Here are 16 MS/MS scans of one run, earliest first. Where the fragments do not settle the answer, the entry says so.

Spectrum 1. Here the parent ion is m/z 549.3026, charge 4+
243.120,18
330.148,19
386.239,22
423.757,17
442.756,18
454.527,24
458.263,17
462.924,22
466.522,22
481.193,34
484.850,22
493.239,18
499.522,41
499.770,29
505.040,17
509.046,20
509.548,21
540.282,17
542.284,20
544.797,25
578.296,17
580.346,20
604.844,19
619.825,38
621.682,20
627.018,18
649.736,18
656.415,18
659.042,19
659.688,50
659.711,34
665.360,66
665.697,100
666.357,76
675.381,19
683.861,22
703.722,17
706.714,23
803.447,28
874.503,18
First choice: SIKEKEIQKSQSAKKPYSD (confidence 90%)
Share of listed intensity explained: 32%; Backbone bonds with an ion: 6 of 18; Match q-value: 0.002; Organism: Mus musculus
Labelled peaks: internal KEK = 386.239 | b4 = 458.263 | b12^3 = 462.924 | y4 = 481.193 | p-18^4 = 544.797 | y11^2 = 619.825 | y17^3 = 665.360 | y17^3 13C = 665.697 | y12^2 = 683.861

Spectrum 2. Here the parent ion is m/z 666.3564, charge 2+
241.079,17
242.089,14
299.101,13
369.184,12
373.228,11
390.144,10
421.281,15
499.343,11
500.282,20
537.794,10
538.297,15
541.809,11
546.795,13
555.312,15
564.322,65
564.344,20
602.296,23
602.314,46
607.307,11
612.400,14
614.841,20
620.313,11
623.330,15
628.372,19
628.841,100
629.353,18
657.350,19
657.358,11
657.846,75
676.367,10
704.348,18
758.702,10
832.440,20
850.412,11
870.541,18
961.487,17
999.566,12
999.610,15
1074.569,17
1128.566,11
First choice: KEIEKKLEEEG (confidence 99%)
Share of listed intensity explained: 52%; Backbone bonds with an ion: 7 of 10; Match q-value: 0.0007; Organism: Mus musculus
Labelled peaks: y9^2 = 537.794 | b9-18^2 = 555.312 | b9^2 = 564.322 | y10^2 = 602.314 | b5 = 628.372 | b10^2 = 628.841 | p-18^2 = 657.350 | p-17^2 = 657.846 | y6 = 704.348 | y7 = 832.440 | y8 = 961.487 | y9 = 1074.569

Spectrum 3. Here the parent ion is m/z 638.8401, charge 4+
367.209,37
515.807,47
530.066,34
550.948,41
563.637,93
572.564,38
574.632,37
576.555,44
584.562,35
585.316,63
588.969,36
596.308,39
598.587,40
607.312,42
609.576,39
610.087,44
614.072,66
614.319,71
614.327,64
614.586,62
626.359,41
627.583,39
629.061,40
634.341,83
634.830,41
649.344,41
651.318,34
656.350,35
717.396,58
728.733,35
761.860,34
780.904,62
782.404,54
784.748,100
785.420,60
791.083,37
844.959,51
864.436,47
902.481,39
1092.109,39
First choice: TVARYAAMKEGSQEKIYKKHDV (confidence 90%)
Share of listed intensity explained: 35%; Backbone bonds with an ion: 7 of 21; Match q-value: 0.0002; Organism: Mus musculus
Labelled peaks: b7^2 = 367.209 | y8^2 = 515.807 | b15^3 = 550.948 | y14^3 = 563.637 | y15^3 = 607.312 | y5 = 626.359 | p-18^4 = 634.341 | b14^2 = 761.860 | y13^2 = 780.904 | y20^3 = 784.748 | y14^2 = 844.959 | b8 = 864.436

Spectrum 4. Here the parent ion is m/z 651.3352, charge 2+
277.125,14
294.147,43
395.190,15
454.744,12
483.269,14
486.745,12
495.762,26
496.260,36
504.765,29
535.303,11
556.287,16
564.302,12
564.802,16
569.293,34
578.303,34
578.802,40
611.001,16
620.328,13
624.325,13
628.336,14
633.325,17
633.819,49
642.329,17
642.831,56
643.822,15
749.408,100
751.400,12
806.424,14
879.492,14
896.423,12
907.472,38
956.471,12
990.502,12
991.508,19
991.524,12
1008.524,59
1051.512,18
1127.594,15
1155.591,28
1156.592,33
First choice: LHRQVDGTTFQ (confidence 99%)
Share of listed intensity explained: 70%; Backbone bonds with an ion: 7 of 10; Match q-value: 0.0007; Organism: Mus musculus
Labelled peaks: y2 = 294.147 | y3 = 395.190 | b9-18^2 = 495.762 | b9-17^2 = 496.260 | b9^2 = 504.765 | b4 = 535.303 | b10-18^2 = 569.293 | b10^2 = 578.303 | b10^2 13C = 578.802 | p-18^2 = 642.329 | p-17^2 = 642.831 | b6 = 749.408 | b7 = 806.424 | b8 = 907.472 | b9-18 = 990.502 | b9-17 = 991.508 | b9 = 1008.524 | y9 = 1051.512 | a10 = 1127.594 | b10 = 1155.591 | b10 13C = 1156.592

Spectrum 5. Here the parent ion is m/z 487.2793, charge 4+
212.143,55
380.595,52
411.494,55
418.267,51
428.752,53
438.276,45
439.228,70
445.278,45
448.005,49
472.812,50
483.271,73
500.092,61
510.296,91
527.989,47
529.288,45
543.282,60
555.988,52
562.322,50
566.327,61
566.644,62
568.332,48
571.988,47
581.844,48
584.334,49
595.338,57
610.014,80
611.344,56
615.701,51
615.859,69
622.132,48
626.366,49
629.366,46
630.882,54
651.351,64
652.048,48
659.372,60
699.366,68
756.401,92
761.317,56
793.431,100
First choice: [+42.0106]-GDKGTRVFKKASPNGKLT (confidence 90%)
Share of listed intensity explained: 25%; Backbone bonds with an ion: 6 of 17; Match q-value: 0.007; Organism: Mus musculus
Labelled peaks: y4 = 418.267 | b15^3 = 529.288 | b16^3 = 571.988 | b11^2 = 615.859 | y6 = 629.366 | b12^2 = 659.372 | y7-17 = 699.366 | b7 = 756.401 | b15^2 = 793.431

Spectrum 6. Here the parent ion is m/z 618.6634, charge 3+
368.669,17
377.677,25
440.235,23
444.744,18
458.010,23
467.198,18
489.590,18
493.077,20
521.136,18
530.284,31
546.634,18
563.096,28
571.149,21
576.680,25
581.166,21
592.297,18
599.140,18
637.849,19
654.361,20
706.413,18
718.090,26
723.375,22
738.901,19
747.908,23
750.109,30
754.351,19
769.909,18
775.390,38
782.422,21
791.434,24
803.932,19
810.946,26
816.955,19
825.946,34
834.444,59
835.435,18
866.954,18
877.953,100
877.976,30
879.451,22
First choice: VSSGGQHTVLLVKDQAQS (confidence 90%)
Share of listed intensity explained: 32%; Backbone bonds with an ion: 6 of 17; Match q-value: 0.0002; Organism: Mus musculus
Labelled peaks: b8-18^2 = 368.669 | b8^2 = 377.677 | y8^2 = 444.744 | b8 = 754.351 | y7 = 775.390 | y15-17^2 = 782.422 | b16^2 = 810.946 | y16^2 = 834.444 | y17^2 = 877.953

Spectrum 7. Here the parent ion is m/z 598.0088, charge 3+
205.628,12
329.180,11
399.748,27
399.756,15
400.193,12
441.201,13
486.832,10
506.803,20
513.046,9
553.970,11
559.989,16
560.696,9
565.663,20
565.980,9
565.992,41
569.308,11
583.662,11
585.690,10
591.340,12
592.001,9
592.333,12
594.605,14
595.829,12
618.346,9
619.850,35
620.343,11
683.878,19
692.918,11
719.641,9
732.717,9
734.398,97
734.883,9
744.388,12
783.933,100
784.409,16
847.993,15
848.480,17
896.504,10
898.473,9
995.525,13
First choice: PKVTQPEVDTPLGRVR (confidence 90%)
Share of listed intensity explained: 52%; Backbone bonds with an ion: 7 of 15; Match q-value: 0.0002; Organism: Mus musculus
Labelled peaks: y7^2 = 399.748 | internal PEVD = 441.201 | y9^2 = 506.803 | y15^3 = 565.663 | p-18^3 = 592.001 | p-17^3 = 592.333 | y11^2 = 619.850 | y12^2 = 683.878 | y13^2 = 734.398 | y14^2 = 783.933 | y15^2 = 847.993 | y8-17 = 896.504

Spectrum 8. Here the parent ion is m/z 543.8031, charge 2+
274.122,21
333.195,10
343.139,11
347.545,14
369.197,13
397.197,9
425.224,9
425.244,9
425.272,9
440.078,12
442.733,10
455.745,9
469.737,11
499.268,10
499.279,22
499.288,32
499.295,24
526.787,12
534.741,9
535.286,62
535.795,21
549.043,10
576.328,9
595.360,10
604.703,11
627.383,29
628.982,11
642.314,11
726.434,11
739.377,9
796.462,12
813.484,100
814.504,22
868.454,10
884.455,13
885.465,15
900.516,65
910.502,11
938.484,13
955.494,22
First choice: WSSVKPAQAL (confidence 99%)
Share of listed intensity explained: 56%; Backbone bonds with an ion: 6 of 9; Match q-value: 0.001; Organism: Mus musculus
Labelled peaks: b2 = 274.122 | b3-18 = 343.139 | b8^2 = 442.733 | b9-17^2 = 469.737 | y5 = 499.288 | p-17^2 = 535.286 | y6 = 627.383 | b7-17 = 739.377 | y8-17 = 796.462 | y8 = 813.484 | b8 = 884.455 | y9 = 900.516 | b9-17 = 938.484 | b9 = 955.494

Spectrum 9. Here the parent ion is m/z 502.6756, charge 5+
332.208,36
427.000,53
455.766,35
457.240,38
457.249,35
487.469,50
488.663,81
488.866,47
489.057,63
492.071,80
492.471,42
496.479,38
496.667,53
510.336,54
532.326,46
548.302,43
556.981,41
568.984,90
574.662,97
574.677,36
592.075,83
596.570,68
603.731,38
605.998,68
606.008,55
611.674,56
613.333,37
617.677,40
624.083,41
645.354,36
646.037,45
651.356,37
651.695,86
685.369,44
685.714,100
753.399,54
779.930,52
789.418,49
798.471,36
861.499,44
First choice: QKEATTEQQLRELFEKQKFK (confidence 60%)
Labelled peaks: b4 = 457.240 | y4-18 = 532.326 | y13^3 = 574.662 | y14^3 = 617.677 | y15^3 = 651.356

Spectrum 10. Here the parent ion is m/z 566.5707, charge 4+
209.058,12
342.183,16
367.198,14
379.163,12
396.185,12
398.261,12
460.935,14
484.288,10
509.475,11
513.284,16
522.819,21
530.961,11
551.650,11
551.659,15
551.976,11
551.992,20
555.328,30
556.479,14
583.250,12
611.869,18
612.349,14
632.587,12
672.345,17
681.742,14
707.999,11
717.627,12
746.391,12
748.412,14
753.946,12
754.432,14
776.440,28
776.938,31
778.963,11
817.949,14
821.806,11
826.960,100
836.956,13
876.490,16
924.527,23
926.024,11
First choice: NQVAVVTGGGTGIGKAVSRELLH (confidence 90%)
Share of listed intensity explained: 50%; Backbone bonds with an ion: 10 of 22; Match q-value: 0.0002; Organism: Mus musculus
Labelled peaks: b3 = 342.183 | b4-17 = 396.185 | y13^3 = 460.935 | y17^3 = 551.650 | y10^2 = 555.328 | y11^2 = 611.869 | y6 = 754.432 | y16^2 = 776.440 | y16^2 13C = 776.938 | y17-18^2 = 817.949 | y17^2 = 826.960 | y18^2 = 876.490 | y8 = 924.527 | y19^2 = 926.024

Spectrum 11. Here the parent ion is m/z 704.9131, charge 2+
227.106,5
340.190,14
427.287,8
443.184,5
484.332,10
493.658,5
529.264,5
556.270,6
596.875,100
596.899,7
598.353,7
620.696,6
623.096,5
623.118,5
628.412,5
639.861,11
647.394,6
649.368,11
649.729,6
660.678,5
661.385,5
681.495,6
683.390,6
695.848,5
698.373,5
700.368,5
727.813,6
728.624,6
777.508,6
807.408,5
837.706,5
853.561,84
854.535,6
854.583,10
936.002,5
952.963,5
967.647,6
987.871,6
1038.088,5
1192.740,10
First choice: SEPEIPKGIRAVL (confidence 90%)
Share of listed intensity explained: 52%; Backbone bonds with an ion: 5 of 12; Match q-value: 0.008; Organism: Mus musculus
Labelled peaks: y8^2 = 427.287 | b4 = 443.184 | b5 = 556.270 | y11^2 = 596.875 | y6 = 628.412 | y12^2 = 661.385 | y8 = 853.561 | y11 = 1192.740

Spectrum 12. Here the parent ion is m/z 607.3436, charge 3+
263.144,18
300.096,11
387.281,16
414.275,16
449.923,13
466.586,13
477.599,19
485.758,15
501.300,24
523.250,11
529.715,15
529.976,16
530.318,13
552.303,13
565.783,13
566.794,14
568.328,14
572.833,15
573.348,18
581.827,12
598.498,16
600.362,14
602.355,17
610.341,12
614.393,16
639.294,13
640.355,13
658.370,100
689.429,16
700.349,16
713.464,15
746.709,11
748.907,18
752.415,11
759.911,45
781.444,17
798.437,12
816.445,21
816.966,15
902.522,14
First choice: RFPSLGPYNVSKTALLG (confidence 90%)
Share of listed intensity explained: 37%; Backbone bonds with an ion: 6 of 16; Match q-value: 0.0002; Organism: Mus musculus
Labelled peaks: internal KTAL = 414.275 | y11-18^2 = 572.833 | y11^2 = 581.827 | y12^2 = 610.341 | b6-18 = 640.355 | b6 = 658.370 | y7 = 689.429 | b14^2 = 759.911 | b15^2 = 816.445 | y9 = 902.522

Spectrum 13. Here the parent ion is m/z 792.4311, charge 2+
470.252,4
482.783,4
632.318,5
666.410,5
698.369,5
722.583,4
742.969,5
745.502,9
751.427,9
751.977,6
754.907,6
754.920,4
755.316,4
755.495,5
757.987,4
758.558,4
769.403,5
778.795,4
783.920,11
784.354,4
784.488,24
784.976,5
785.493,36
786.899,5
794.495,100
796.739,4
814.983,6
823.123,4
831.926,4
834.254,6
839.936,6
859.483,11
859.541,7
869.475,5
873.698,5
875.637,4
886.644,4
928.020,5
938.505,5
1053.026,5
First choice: HGLAFQAWSQRLLG (confidence 60%)
Labelled peaks: b12^2 = 698.369 | b13^2 = 754.907 | p-17^2 = 783.920 | y7 = 859.483

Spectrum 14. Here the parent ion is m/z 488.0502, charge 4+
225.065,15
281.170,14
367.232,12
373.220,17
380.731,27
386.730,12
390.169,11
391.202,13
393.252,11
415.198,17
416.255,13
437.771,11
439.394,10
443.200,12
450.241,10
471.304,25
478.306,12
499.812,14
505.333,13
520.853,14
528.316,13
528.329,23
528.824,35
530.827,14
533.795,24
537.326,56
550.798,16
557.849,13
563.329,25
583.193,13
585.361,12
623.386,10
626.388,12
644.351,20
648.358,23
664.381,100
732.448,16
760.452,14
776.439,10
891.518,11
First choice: GLLKPGGHLVTLVTLRFQ (confidence 90%)
Share of listed intensity explained: 45%; Backbone bonds with an ion: 6 of 17; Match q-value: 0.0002; Organism: Mus musculus
Labelled peaks: y6-18^2 = 373.220 | b8^2 = 380.731 | y3 = 450.241 | b11-18^2 = 528.316 | b11-17^2 = 528.824 | b11^2 = 537.326 | y4 = 563.329 | b12-17^2 = 585.361 | b7 = 623.386 | y5 = 664.381 | a8 = 732.448 | b8 = 760.452

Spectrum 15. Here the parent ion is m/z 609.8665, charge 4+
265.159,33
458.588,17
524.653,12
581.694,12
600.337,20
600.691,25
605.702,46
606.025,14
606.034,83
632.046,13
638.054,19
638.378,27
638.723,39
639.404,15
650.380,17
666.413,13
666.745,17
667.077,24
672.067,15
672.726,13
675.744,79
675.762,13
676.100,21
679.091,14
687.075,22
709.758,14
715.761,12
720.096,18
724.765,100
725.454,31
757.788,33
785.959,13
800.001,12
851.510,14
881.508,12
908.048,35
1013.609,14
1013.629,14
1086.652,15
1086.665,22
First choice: MLRQILGQAKKHPSLIPLFVF (confidence 90%)
Share of listed intensity explained: 48%; Backbone bonds with an ion: 6 of 20; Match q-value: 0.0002; Organism: Mus musculus
Labelled peaks: y2 = 265.159 | b16^3 = 605.702 | b16^3 13C = 606.034 | b17^3 = 638.054 | b18^3 = 675.744 | b19^3 = 724.765 | b20^3 = 757.788 | b14-18^2 = 785.959 | b15^2 = 851.510 | b16^2 = 908.048 | b19^2 = 1086.652

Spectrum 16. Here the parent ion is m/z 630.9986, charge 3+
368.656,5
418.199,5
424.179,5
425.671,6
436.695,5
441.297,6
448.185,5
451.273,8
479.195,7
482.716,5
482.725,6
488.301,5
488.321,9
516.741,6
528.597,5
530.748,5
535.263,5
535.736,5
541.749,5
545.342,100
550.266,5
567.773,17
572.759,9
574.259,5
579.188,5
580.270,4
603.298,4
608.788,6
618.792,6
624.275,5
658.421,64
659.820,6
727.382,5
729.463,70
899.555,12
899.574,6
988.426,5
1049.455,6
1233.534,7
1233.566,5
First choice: VGAFFSYCSSLAAVLLRS (confidence 60%)
Labelled peaks: y4 = 488.321 | y6 = 658.421 | y7 = 729.463 | b10 = 1049.455 | b12 = 1233.566

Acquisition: The origin of the sample is Mus musculus. Experimental condition: material: liver; extract: endogenous peptide extract. There was no protease digestion in this experiment. The peptides were measured on timsTOF HT.